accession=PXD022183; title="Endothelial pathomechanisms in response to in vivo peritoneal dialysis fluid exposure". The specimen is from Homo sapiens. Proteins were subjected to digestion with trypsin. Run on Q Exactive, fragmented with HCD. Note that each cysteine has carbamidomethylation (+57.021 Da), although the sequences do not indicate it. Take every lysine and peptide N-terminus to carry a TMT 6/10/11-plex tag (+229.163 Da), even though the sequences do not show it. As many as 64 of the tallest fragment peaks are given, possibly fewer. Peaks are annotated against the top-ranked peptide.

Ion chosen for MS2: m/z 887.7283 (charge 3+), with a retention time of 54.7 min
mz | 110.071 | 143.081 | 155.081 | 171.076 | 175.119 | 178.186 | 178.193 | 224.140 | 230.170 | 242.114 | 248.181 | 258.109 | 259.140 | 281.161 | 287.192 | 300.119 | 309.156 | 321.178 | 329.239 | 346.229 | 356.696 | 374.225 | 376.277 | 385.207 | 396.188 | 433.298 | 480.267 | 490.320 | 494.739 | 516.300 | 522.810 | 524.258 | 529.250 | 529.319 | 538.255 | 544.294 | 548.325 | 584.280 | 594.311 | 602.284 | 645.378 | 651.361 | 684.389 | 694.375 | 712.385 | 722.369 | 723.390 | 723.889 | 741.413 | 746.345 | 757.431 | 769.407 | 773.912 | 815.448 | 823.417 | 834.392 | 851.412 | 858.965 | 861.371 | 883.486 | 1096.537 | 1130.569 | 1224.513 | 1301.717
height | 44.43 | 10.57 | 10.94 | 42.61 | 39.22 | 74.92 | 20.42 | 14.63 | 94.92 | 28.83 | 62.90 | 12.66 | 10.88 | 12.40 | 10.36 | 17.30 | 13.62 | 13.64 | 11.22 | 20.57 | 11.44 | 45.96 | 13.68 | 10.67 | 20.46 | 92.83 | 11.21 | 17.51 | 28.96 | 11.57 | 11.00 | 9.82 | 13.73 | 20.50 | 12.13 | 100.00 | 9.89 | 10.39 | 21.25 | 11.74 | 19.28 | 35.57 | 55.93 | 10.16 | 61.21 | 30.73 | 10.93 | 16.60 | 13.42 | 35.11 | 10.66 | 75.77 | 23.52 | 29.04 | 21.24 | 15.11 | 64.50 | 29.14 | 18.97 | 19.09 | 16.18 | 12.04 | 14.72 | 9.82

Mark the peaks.
110.07 (Imm-H); 175.12 (y1+); 230.17 (whole tag); 480.27 (b2+); 494.74 (b6++); 529.25 (b7-H2O++); 538.26 (b7++); 594.31 (b3+); 602.28 (b8++); 694.38 (a4+); 722.37 (b4+); 746.35 (y6+); 823.42 (a5+); 834.39 (b5-NH3+); 851.41 (b5+); 861.37 (y7+); 1224.51 (y10+)

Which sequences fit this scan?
{"SYNQEHSQSFTFDDAQQEDR": 0.99}

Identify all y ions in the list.
y1, y6, y7 and y10.

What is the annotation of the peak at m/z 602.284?
m/z 602.284: b8++, the first 8 residues (SYNQEHSQ), charge 2+.

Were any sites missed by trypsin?
It has none.

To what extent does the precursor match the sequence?
We calculate m/z 887.7265, so the error is +2.0 ppm.